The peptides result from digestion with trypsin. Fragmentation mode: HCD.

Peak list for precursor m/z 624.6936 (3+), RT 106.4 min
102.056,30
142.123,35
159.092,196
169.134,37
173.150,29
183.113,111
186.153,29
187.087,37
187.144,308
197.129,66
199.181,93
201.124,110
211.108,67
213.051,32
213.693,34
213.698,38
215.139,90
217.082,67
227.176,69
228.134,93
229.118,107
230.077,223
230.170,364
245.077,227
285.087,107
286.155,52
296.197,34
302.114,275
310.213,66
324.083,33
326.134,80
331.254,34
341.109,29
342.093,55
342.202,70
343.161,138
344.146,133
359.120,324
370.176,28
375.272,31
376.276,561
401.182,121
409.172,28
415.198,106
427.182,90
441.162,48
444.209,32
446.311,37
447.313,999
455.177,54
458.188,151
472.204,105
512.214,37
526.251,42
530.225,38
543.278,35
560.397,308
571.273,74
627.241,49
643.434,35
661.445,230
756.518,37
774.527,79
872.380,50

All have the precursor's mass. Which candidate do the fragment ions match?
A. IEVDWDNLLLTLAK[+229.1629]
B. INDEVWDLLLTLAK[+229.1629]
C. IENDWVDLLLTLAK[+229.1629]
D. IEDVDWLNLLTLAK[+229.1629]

Choice B (INDEVWDLLLTLAK[+229.1629]). Matched b and y ions stand at 7 for A, 10 for B, 7 for C and 5 for D.

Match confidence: confident
Fragment annotation:
102.056,immonium E
159.092,immonium W
187.144,int. LT-28
197.129,int. LT-18
199.181,int. LL-28
201.124,int. EV-28
211.108,b2-17
215.139,int. LT
217.082,int. DE-28
227.176,int. LL
228.134,b2
229.118,int. EV
230.077,int. ND
230.170,whole tag
245.077,int. DE
286.155,int. VW
302.114,int. WD
326.134,b3-17
341.109,int. NDE-18
342.202,int. DLL
343.161,b3
344.146,int. DEV
359.120,int. NDE
376.276,y1
401.182,int. VWD
415.198,int. EVW
444.209,a4
447.313,y2
455.177,b4-17
458.188,int. NDEV
472.204,b4
530.225,int. DEVW
543.278,a5
560.397,y3
571.273,b5
643.434,y4-18
661.445,y4
756.518,y5-18
774.527,y5
872.380,b7